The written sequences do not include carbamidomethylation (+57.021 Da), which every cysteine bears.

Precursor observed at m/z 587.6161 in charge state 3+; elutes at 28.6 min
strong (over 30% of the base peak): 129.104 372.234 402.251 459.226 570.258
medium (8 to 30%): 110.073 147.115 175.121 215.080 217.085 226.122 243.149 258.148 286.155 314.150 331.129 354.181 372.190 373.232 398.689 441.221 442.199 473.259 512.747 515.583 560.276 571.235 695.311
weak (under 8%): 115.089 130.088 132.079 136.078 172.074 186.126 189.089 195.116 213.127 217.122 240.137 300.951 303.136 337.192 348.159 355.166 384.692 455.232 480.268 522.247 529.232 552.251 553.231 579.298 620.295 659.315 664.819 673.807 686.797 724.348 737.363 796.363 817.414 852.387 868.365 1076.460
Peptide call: [Carbamyl]-GNVAHHHIDYSDPQK
Match confidence: probable
Also possible: -
Mods: carbamylation on the N-terminus | Explained intensity: 29% | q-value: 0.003 | Protein match: DsbA family protein (RAK27_08750, A0AAW9JT19) | Location: 76-90 | Taxon: Carnobacterium maltaromaticum | Precursor neutral mass: 1759.826 Da
Peak assignments:
147.115: y1
372.234: y3
737.363: y6
852.387: y7
620.295: y10^2
724.348: y12^2
215.080: b2
314.150: b3
522.247: b5
659.315: b6
796.363: b7
398.689: b7^2
455.232: b8^2
512.747: b9^2
695.311: b12^2
129.104: y1-18
130.088: y1-17
258.148: y2-17
686.797: b12-17^2
286.155: a3
110.073: immonium H
136.078: immonium Y

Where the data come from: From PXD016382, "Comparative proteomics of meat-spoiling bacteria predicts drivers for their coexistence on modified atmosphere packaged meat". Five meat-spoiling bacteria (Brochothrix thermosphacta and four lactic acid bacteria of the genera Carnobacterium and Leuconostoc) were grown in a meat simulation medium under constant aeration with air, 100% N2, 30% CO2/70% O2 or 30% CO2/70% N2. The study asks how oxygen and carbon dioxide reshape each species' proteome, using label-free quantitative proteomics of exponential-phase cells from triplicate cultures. The sample: material: bacterial cells; medium: meat simulation medium; time: exponential growth phase. The digestion used trypsin. Fragment spectra were generated by HCD and measured on Q Exactive HF-X.